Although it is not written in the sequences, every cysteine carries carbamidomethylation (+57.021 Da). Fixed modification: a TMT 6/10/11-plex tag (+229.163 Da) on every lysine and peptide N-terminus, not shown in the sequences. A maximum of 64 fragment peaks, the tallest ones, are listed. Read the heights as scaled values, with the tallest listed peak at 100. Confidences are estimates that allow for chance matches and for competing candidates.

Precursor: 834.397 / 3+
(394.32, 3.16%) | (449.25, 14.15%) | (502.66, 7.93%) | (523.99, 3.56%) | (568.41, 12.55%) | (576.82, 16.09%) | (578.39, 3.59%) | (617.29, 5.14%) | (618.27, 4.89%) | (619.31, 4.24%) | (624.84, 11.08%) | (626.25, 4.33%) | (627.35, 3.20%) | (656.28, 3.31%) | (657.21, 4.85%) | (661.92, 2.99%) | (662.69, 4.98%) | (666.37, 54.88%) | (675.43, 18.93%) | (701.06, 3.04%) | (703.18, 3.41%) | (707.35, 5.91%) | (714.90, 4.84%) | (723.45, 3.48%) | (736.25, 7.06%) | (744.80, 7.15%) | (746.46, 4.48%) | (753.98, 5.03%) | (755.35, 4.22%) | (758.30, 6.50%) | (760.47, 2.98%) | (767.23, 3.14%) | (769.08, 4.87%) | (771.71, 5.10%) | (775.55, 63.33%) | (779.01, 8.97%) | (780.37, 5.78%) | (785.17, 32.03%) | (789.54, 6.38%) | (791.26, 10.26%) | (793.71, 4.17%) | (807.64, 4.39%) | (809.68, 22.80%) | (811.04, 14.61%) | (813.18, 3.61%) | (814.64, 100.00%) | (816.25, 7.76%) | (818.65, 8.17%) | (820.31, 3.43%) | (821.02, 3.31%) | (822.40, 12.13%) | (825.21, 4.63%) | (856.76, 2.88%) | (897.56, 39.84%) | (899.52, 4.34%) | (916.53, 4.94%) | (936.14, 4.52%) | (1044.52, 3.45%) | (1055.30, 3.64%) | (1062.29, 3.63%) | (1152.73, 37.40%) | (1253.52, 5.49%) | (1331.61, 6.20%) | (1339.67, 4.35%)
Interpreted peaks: y6 = 703.18, y8 = 897.56, y8^2+ = 449.25, y11 = 1152.73, y11^2+ = 576.82, y12 = 1253.52, y16^2+ = 791.26, b10^2+ = 624.84, b4-H3PO4 = 578.39, b5-H2O = 755.35, b6-H3PO4 = 822.40, b11-H3PO4^2+ = 626.25, b11-H2O^2+ = 666.37, b14-H3PO4^2+ = 753.98, b9^2+ or y11-NH3^2+ = 568.41
Assignment: AHAS(+79.97)PFSGALTPSAPPGPEMNR
Probability: 0.80
Close rivals: AHASPFS(+79.97)GALTPSAPPGPEMNR (0.10)
The fragments leave the site open.

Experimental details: The sample was taken from Homo sapiens. The sample: strain: HEK293T; material: cells; extract: phosphopeptide enrichment (Fe-NTA); fraction: 6. The digesting enzyme was trypsin. For these measurements the instrument was Orbitrap Fusion Lumos and fragmentation was done by CID. Low-resolution MS/MS; allow 0.5 m/z on fragment masses.